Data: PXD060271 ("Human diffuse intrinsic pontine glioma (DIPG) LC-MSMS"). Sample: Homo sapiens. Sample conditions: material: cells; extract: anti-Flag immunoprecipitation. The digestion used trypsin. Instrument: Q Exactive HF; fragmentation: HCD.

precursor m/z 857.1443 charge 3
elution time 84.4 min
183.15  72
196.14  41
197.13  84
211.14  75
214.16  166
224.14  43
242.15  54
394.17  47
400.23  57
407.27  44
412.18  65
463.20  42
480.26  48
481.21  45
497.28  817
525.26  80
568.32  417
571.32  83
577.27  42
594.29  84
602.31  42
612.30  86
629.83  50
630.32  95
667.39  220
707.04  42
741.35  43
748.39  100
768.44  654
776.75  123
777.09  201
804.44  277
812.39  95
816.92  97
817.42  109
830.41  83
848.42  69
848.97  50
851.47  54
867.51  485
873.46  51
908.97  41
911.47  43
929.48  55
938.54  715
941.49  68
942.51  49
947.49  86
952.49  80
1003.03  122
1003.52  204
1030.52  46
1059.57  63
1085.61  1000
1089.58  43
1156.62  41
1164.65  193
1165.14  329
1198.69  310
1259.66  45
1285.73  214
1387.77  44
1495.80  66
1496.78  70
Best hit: QLPLLTSALHGLQQQHPAFSGVAR
Estimated confidence: strong
Formula: C115H185N35O32 | Calculated monoisotopic mass: 2568.3925 Da | Explained intensity: 23% | Cleavages seen: 10 of 23 | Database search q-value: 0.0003 | From protein: Nucleolar protein 6 (NOL6, Q9H6R4) | Position in protein: 833-856 | Measured neutral mass: 2568.411 Da
Explained peaks: 214.16 -> a(2) | 224.14 -> b(2)-H2O | 242.15 -> b(2) | 748.39 -> y(14)++ | 776.75 -> y(22)+++ | 777.09 -> y(22)+++ iso1 | 804.44 -> y(8) | 816.92 -> y(15)++ | 817.42 -> y(15)++ iso1 | 851.47 -> precursor-NH3+++ | 873.46 -> y(16)++ | 908.97 -> y(17)++ | 941.49 -> y(9) | 952.49 -> y(18)++ | 1003.03 -> y(19)++ | 1003.52 -> y(19)++ iso1 | 1059.57 -> y(20)++ | 1164.65 -> y(22)++ | 1495.80 -> y(14)